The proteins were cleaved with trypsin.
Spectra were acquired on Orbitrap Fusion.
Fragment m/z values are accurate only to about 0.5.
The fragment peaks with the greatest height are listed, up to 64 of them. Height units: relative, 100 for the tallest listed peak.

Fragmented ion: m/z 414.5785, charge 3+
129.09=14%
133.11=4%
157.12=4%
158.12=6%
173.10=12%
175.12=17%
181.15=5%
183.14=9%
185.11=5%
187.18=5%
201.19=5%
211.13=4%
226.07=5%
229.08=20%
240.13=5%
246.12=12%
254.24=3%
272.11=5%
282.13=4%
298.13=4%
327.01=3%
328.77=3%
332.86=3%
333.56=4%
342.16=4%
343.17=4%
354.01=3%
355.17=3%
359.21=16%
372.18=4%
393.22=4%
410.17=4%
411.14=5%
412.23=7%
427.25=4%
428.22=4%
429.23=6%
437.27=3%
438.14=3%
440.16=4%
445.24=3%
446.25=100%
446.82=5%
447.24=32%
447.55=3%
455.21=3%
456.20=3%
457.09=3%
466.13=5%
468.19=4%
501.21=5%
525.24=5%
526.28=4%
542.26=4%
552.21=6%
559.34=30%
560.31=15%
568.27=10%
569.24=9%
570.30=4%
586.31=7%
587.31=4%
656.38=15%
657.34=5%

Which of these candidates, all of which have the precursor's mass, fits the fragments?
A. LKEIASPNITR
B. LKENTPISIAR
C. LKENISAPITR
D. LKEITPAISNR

Answer: B, LKENTPISIAR.

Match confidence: 98%
Assignments: 175.12 = y1, 246.12 = y2, 359.21 = y3, 446.25 = y4, 559.34 = y5, 656.38 = y6, 586.31 = b5, 229.08 = y2-NH3, 568.27 = b5-H2O, 560.31 = y5 M+1, 587.31 = b5 M+1, 657.34 = y6 M+1